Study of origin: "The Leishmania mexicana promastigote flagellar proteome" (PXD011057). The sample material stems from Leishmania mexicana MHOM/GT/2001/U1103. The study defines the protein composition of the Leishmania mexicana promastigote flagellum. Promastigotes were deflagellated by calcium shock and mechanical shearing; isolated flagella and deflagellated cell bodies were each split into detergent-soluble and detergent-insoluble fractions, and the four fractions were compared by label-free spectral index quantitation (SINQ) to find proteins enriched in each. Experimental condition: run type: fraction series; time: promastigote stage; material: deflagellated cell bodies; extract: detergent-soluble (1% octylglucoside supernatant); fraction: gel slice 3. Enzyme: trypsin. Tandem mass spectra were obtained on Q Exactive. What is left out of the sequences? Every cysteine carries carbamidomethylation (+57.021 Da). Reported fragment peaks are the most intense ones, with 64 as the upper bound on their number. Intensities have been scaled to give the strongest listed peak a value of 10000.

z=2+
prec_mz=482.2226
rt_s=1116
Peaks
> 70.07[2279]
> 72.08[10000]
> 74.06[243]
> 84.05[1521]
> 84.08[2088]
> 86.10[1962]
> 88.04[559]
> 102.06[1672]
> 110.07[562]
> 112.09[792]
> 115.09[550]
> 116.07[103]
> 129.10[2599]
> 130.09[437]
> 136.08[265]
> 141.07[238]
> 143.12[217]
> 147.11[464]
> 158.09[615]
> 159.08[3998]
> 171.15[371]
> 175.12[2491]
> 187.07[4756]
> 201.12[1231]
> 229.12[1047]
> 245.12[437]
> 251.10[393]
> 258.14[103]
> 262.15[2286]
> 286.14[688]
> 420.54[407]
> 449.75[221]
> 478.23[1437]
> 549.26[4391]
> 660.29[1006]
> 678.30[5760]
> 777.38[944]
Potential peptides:
1. DAVEASESR, 99%
Modifications: none | Calculated mass: 962.4305 Da | Mass error: +0.1 ppm | Matched intensity: 77% | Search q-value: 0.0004 | From protein: Thioredoxin domain-containing protein (LMXM_17_0130, E9AQY8) | Residues: 241-249 | Species: Leishmania mexicana | Measured neutral mass: 962.431 Da | Order not shown by the fragments: D1-A2, S6-E7
Peaks accounted for:
175.12	y1
262.15	y2
478.23	y4
549.26	y5
678.30	y6
777.38	y7
187.07	b2
286.14	b3
158.09	y1-NH3
245.12	y2-NH3
660.29	y6-H2O
88.04	a1
159.08	a2
258.14	a3
201.12	int(VE-CO)
229.12	int(VE)
72.08	immonium V
84.05	immonium E-H2O
102.06	immonium E
112.09	immonium R-NH3